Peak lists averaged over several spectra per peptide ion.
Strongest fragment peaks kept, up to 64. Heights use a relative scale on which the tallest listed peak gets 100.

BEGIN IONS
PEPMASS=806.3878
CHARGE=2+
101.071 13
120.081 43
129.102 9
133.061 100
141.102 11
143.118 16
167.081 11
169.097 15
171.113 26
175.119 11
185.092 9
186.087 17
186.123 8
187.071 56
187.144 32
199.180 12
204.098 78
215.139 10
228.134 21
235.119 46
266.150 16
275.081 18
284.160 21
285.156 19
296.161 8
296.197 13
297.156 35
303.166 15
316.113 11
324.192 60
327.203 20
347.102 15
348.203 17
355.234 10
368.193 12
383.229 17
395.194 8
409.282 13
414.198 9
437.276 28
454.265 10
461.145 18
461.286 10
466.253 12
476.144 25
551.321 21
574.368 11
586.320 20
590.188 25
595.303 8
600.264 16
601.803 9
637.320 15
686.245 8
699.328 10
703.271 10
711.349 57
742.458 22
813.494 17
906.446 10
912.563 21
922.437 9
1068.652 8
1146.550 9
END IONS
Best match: Q(pyro)IVLNC(cam)GEEPSVVAN
Match probability: 0.99
Molecular formula: C68H110N18O25S
Explained intensity: 50%
Bonds covered: 8 of 14
Stretches of unproven order: Q1-V3, G7-E9, P10-V12
Assigned peaks:
133.061 → y1+
204.098 → y2+
324.192 → b3+
711.349 → b6+
187.071 → y2-NH3+
437.276 → b4+
476.144 → int. C(cam)GEE
284.160 → int. PSV
551.321 → b5+
327.203 → int. VLN
586.320 → y6+
285.156 → y3-H2O+
461.145 → int. NC(cam)GE
383.229 → int. PSVV
186.087 → y2-H2O+
266.150 → int. PSV-H2O
303.166 → y3+
347.102 → int. C(cam)GE
409.282 → a4+
296.197 → a3+
316.113 → int. GEE
454.265 → int. PSVVA

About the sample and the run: The biological source of the sample is Escherichia coli. Precursors were fragmented using HCD.